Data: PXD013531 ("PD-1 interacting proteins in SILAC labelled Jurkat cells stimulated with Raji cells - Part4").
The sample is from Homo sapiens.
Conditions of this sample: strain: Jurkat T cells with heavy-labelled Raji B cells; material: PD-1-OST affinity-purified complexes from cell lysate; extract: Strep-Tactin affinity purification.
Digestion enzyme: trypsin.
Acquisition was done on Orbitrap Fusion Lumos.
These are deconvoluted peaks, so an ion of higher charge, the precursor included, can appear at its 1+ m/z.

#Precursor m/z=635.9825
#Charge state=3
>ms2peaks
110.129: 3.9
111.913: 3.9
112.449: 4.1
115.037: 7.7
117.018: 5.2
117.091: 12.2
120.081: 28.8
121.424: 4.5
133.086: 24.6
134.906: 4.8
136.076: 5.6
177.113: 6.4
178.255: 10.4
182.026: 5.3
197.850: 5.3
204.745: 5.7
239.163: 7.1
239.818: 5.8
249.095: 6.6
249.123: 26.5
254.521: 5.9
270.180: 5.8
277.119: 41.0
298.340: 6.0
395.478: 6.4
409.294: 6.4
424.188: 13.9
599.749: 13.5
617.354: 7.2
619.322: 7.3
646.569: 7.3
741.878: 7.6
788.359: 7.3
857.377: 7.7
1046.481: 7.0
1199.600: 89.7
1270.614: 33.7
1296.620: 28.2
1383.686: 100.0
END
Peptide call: FEFVPSPGNHFIWYR(+10.01) [leaning]
Fragment ions: 1199.600 y9 | 1383.686 y11 | 741.878 y12(2+) | 277.119 b2 | 424.188 b3 | 249.123 a2 | 120.081 immonium F | 136.076 immonium Y